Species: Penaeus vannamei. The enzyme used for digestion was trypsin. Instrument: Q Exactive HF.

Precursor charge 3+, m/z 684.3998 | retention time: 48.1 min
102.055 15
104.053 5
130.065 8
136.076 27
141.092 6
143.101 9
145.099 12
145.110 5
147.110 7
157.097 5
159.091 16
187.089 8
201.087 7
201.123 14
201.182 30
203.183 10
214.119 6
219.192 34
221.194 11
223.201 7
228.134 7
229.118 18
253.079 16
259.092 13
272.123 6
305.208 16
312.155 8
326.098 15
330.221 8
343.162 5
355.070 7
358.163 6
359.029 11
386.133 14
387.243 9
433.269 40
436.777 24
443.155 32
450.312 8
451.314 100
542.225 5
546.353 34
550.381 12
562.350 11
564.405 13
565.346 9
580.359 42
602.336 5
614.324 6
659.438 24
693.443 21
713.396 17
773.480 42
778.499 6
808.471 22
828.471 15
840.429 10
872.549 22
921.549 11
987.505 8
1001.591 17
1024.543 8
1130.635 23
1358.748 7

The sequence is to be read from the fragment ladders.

Neutral mass 2050.178 Da (precursor m/z 684.3998, 3+).

y ladder from the C-terminus, baseline water + proton = 19.018:
y1 451.314: +432.296 = K(+304.21)
y2 580.359: +129.045 = E
y3 693.443: +113.084 = L/I
y4 808.471: +115.028 = D
y5 921.549: +113.078 = L/I
Step from the last y ion to MH+: 1129.64 = an open gap

b ladder (N-terminus first), start = proton (1.007):
b1 433.269: +432.262 = Q with the terminal +304.21
b2 546.353: +113.084 = L/I
b3 659.438: +113.085 = L/I
b4 773.480: +114.042 = N
b5 872.549: +99.069 = V
b6 1001.591: +129.042 = E
b7 1130.635: +129.044 = E
b9 1358.748: +228.113 = tentatively D + L/I, or E + V, or M + P, order unknown
From the final b ion to the whole peptide (MH+ minus water): 674.43 = an open gap

For the matched peptide, [+304.2054]-QILNVEELDLEK[+304.2054], the calculated mass is 2050.177 Da. Note that the steps do not separate L from I.

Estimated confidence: high, 99%
Explained peaks: 451.31 [y1+] | 773.48 [b4+] | 580.36 [y2+] | 433.27 [b1+] | 546.35 [b2+] | 659.44 [b3+] | 1130.64 [b7+] | 808.47 [y4+] | 872.55 [b5+] | 693.44 [y3+] | 229.12 [internal-VE] | 1001.59 [b6+] | 102.06 [Imm-E] | 201.12 [internal-VE-CO] | 259.09 [internal-EE] | 562.35 [y2-H2O+] | 921.55 [y5+] | 1358.75 [b9+] | 228.13 [internal-LN] | 358.16 [internal-VEE] | 214.12 [internal-NV] | 343.16 [internal-NVE]